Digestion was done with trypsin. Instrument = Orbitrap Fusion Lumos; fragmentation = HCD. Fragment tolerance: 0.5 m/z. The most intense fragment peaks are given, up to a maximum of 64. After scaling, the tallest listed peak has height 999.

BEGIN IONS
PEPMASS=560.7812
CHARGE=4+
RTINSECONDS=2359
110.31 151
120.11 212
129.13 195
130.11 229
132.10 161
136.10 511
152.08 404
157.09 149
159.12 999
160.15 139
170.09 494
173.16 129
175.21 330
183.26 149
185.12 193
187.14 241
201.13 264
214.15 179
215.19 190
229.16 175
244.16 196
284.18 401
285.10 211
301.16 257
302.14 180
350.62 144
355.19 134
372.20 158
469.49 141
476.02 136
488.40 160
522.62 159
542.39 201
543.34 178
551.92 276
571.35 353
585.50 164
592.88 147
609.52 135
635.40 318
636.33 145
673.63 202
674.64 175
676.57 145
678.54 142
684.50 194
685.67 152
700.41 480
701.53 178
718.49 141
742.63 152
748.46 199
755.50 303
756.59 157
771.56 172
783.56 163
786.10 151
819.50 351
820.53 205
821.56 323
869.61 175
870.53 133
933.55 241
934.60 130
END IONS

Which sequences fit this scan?
WDLAIASHGIHMHAPEEGLR
Chance of being right: 99%

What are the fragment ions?
175.21 y1, 700.41 y6, 742.63 y13(2+), 786.10 y14(2+), 821.56 y15(2+), 609.52 y17(3+), 819.50 b15(2+), 157.09 y1-H2O, 284.18 b2-H2O, 933.55 b9-H2O, 159.12 W immonium, 701.53 y6+i, 934.60 b9-H2O+i